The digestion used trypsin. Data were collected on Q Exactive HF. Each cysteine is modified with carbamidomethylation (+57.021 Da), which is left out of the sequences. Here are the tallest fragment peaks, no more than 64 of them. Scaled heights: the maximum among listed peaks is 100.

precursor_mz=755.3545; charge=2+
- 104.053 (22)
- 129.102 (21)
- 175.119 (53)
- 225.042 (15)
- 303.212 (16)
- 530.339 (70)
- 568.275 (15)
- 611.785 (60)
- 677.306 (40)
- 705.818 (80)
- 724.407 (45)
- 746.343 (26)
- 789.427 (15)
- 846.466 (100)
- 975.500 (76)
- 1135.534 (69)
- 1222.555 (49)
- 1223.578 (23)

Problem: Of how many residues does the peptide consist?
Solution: The peptide has 14 residues.

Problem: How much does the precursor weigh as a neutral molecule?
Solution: By the relation M = (m/z − 1.00728) × 2, M is 1508.694 Da.

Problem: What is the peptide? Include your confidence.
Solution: VGMSCEGCVGAVKR (prob. 0.99)

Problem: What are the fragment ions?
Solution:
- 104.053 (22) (imm(M))
- 129.102 (21) (a2+)
- 175.119 (53) (y1+)
- 225.042 (15) (none)
- 303.212 (16) (y2+)
- 530.339 (70) (y5+)
- 568.275 (15) (y10++)
- 611.785 (60) (y11++)
- 677.306 (40) (y12++)
- 705.818 (80) (y13++)
- 724.407 (45) (none)
- 746.343 (26) (parent-H2O++)
- 789.427 (15) (none)
- 846.466 (100) (y8+)
- 975.500 (76) (y9+)
- 1135.534 (69) (y10+)
- 1222.555 (49) (y11+)
- 1223.578 (23) (none)

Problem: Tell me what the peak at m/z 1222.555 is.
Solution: For m/z 1222.555, the assignment is y11+: the last 11 residues (SCEGCVGAVKR), charge 1+.

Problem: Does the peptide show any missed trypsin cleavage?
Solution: The enzyme failed to cut after K13, giving a count of 1.